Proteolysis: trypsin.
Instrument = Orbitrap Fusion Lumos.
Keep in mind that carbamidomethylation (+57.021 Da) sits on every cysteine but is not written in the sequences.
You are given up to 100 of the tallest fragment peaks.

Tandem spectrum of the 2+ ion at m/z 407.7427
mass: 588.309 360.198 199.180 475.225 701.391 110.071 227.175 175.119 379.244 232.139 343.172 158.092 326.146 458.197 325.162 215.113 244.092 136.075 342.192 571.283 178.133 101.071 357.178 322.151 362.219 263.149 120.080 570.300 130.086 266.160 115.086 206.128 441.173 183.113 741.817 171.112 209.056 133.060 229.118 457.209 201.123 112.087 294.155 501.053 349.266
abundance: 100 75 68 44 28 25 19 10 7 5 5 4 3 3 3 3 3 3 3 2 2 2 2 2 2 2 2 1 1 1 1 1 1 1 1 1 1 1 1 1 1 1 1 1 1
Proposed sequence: LLIDQGR, secure, 99%
PTMs: none
Chemical formula: C35H63N11O11
Calculated monoisotopic mass: 813.4709 Da
Precursor mass error: -0.0 ppm
Backbone bonds with an ion: 6 of 6
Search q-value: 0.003
Fragment ions: 101.071 (imm Q); 112.087 (imm R-NH3); 158.092 (y1-NH3); 175.119 (y1); 199.180 (a2); 201.123 (int ID-CO); 215.113 (y2-NH3); 227.175 (b2); 229.118 (int ID); 232.139 (y2); 244.092 (int DQ); 342.192 (y6-H2O++); 343.172 (y3-NH3); 357.178 (int IDQ); 360.198 (y3); 457.209 (y4-H2O); 458.197 (y4-NH3); 475.225 (y4); 570.300 (y5-H2O); 571.283 (y5-NH3); 588.309 (y5); 701.391 (y6)